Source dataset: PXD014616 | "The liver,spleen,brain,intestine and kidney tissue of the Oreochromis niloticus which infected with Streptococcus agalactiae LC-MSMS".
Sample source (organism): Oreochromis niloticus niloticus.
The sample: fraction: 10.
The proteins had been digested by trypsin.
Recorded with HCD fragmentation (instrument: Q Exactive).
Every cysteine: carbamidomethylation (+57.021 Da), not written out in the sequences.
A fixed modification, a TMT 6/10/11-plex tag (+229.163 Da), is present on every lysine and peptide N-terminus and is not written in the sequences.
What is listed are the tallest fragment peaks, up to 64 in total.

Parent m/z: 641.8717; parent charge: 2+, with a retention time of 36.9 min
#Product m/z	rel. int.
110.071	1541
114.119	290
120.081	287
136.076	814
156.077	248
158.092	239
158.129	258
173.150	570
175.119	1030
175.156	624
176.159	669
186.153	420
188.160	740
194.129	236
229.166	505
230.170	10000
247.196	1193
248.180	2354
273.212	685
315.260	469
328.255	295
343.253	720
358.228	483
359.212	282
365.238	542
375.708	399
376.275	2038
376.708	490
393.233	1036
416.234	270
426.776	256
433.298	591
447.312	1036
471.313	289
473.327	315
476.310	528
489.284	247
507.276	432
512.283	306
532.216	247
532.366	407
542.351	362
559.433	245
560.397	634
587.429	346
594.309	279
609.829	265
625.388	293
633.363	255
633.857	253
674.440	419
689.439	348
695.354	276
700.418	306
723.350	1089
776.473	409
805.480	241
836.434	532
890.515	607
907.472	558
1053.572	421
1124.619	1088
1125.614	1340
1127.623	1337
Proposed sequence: YNSELAK
Confidence: firm
Could also be: none
Molecular formula: C52[13C]8H97N11[15N]2O17
Explained intensity: 45%
Cleavages seen: 6 of 6
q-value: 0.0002
Protein match: Mitochondrial fission 1 protein (FIS1, I3JS69)
Position in protein: 21-27
Neutral mass: 1281.729 Da
Fragment ions: 136.076: immonium Y, 230.170: intact tag, 365.238: a1, 376.275: y1, 393.233: b1, 447.312: y2, 507.276: b2, 560.397: y3, 594.309: b3, 633.363: prec-NH3++, 689.439: y4, 695.354: a4, 723.350: b4, 776.473: y5, 836.434: b5, 890.515: y6, 907.472: b6